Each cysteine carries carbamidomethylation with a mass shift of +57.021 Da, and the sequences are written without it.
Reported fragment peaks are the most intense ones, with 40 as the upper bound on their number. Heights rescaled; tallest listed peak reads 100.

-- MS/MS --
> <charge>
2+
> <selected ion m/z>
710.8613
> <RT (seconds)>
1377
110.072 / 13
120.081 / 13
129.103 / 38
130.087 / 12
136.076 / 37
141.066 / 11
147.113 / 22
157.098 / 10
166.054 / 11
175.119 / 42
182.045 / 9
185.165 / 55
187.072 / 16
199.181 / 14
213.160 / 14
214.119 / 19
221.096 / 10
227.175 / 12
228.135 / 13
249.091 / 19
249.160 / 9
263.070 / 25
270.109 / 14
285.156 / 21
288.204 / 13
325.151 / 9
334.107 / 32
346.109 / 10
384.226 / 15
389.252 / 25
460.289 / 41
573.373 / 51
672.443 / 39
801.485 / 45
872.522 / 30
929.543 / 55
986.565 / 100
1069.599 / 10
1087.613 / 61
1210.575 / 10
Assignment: ADM(+15.99)TGGAEVLATIR
Confidence: 99%
Mods: oxidation on M3
Chemical formula: C58H101N17O22S
Calculated mass: 1419.7028 Da
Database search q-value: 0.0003
From protein: Probable cytosol aminopeptidase (pepA, A0A0K2G6Y2)
Location: 292-305
Taxon: Nitrospira moscoviensis
Precursor neutral mass: 1419.708 Da
Order not shown by the fragments: A1-D2
Peak assignments: y1 +R 175.119, y2 +I 288.204, y3 +T 389.252, y4 +A 460.289, y5 +L 573.373, y6 +V 672.443, y7 +E 801.485, y8 +A 872.522, y9 +G 929.543, y10 +G 986.565, y11 +T 1087.613, b2 +AD 187.072, b3 +M(+15.99) 334.107, y11-H2O 1069.599, b3-CH4SO 270.109, internal VL-CO 185.165, internal VL 213.160, internal M(+15.99)T-CO 221.096, internal M(+15.99)T 249.091, internal DM(+15.99) 263.070

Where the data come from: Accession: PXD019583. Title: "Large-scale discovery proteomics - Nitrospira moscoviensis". The sample was prepared from Nitrospira moscoviensis. The sample: strain: M-1; genome: NZ_CP011801.1; material: cells; medium: NOB mineral salts medium with nitrite; setting: membrane bioreactor, steady state; extract: membrane protein fraction (DDM solubilised). Protein cleavage by trypsin. The mass spectrometer was Q Exactive.